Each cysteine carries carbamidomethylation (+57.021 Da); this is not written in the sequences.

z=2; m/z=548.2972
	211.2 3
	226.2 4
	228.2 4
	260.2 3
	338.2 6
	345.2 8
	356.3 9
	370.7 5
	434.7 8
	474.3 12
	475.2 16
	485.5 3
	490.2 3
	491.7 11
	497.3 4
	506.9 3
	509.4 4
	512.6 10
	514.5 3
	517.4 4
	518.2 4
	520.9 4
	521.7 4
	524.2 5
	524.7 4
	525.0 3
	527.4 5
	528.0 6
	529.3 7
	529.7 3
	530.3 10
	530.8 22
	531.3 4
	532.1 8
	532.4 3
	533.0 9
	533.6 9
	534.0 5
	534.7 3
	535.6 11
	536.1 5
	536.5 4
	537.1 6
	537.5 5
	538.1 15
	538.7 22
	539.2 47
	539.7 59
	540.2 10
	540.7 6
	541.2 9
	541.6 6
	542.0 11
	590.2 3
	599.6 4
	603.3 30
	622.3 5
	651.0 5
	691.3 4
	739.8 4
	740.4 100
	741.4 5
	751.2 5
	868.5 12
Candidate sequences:
1. LNKHEEGLR	firm
Mods: none
Elemental formula: C46H78N16O15
Theoretical neutral mass: 1094.5833 Da
Error: -3.1 ppm
Matched intensity: 44%
Bond coverage: 6 of 8
Observed mass: 1094.580 Da
Order taken from the database: G7-R9
What each peak is:
	211.2 3 "b2-NH3"
	226.2 4 "unknown"
	228.2 4 "b2"
	260.2 3 "unknown"
	338.2 6 "b3-H2O"
	345.2 8 "y3"
	356.3 9 "b3"
	370.7 5 "unknown"
	434.7 8 "unknown"
	474.3 12 "y4"
	475.2 16 "b4-H2O"
	485.5 3 "unknown"
	490.2 3 "unknown"
	491.7 11 "y8++"
	497.3 4 "unknown"
	506.9 3 "unknown"
	509.4 4 "unknown"
	512.6 10 "unknown"
	514.5 3 "unknown"
	517.4 4 "unknown"
	518.2 4 "unknown"
	520.9 4 "unknown"
	521.7 4 "unknown"
	524.2 5 "unknown"
	524.7 4 "unknown"
	525.0 3 "unknown"
	527.4 5 "unknown"
	528.0 6 "unknown"
	529.3 7 "unknown"
	529.7 3 "unknown"
	530.3 10 "unknown"
	530.8 22 "unknown"
	531.3 4 "unknown"
	532.1 8 "unknown"
	532.4 3 "unknown"
	533.0 9 "unknown"
	533.6 9 "unknown"
	534.0 5 "unknown"
	534.7 3 "unknown"
	535.6 11 "unknown"
	536.1 5 "unknown"
	536.5 4 "unknown"
	537.1 6 "unknown"
	537.5 5 "unknown"
	538.1 15 "unknown"
	538.7 22 "unknown"
	539.2 47 "unknown"
	539.7 59 "precursor-H2O++"
	540.2 10 "unknown"
	540.7 6 "unknown"
	541.2 9 "unknown"
	541.6 6 "unknown"
	542.0 11 "unknown"
	590.2 3 "unknown"
	599.6 4 "unknown"
	603.3 30 "y5"
	622.3 5 "b5"
	651.0 5 "unknown"
	691.3 4 "unknown"
	739.8 4 "unknown"
	740.4 100 "y6"
	741.4 5 "y6 M+1"
	751.2 5 "unknown"
	868.5 12 "y7"

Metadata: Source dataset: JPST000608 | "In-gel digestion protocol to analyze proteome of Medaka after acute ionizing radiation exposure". The protein sample was treated with trypsin for digestion. The fragment scans are low resolution (about ±0.5 m/z).